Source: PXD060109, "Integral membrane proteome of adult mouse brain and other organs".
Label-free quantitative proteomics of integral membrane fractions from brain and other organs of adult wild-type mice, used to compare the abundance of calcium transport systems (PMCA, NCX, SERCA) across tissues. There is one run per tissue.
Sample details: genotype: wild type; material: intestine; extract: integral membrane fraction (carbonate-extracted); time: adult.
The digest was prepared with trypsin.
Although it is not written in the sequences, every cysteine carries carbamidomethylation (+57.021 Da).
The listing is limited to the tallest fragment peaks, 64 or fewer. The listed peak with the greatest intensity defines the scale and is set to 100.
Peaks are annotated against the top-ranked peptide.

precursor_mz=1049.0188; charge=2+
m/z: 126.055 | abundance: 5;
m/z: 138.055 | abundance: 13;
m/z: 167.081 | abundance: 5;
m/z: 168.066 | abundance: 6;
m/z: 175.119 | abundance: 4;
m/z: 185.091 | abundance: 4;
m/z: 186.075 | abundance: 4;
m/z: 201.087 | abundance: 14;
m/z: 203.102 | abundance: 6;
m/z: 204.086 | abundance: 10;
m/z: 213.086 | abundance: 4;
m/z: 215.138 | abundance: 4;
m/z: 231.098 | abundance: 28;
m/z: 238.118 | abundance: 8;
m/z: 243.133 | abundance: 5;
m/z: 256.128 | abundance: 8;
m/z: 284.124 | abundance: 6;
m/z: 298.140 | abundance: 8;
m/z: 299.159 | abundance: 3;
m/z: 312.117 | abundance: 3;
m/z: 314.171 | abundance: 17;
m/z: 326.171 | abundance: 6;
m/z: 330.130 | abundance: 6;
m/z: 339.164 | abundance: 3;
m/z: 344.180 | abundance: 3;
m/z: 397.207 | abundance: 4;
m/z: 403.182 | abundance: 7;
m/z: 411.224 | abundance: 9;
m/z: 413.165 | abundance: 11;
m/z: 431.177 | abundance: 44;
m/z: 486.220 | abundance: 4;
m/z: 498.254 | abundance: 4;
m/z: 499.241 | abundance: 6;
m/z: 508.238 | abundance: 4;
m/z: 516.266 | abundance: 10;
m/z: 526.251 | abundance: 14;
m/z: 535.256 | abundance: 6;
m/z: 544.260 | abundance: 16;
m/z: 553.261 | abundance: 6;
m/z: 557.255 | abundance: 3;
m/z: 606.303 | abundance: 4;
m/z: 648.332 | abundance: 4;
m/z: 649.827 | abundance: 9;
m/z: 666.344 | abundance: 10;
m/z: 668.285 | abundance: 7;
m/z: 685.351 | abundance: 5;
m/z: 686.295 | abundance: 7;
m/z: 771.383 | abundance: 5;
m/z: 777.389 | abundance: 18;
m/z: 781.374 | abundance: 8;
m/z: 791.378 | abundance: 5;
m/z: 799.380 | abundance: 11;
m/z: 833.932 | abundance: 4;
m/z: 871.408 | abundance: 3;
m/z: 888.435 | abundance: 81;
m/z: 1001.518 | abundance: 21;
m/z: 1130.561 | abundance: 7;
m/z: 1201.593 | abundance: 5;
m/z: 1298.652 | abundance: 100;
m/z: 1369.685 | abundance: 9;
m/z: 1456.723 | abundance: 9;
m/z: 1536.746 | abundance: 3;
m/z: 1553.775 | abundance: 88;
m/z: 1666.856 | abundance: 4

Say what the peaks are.
175.119 (y1), 606.303 (y5), 791.378 (y8), 888.435 (y9), 1001.518 (y10), 1130.561 (y11), 1201.593 (y12), 1298.652 (y13), 649.827 (y13 2+), 1369.685 (y14), 685.351 (y14 2+), 1456.723 (y15), 1553.775 (y16), 777.389 (y16 2+), 1666.856 (y17), 833.932 (y17 2+), 231.098 (b2), 431.177 (b4), 544.260 (b5), 799.380 (b8), 871.408 (y9-NH3), 1536.746 (y16-NH3), 213.086 (b2-H2O), 284.124 (b3-H2O), 413.165 (b4-H2O), 526.251 (b5-H2O), 781.374 (b8-H2O), 203.102 (a2), 403.182 (a4), 516.266 (a5), 771.383 (a8), 167.081 (int PS-H2O), 185.091 (int PS), 201.087 (int EA), 215.138 (int EL-CO), 238.118 (int PSA-H2O), 243.133 (int EL), 256.128 (int PSA), 298.140 (int PAE), 312.117 (int EAE-H2O), 314.171 (int AEL), 330.130 (int EAE), 397.207 (int ELPG), 411.224 (int AELP), 553.261 (int PSAPAE)

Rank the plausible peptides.
TEAELPSAPAELPGGAACLSR
Estimated probability: 99%
Also possible: none found

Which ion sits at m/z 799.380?
m/z 799.380 = b8; the first 8 residues (TEAELPSA), charge 1+.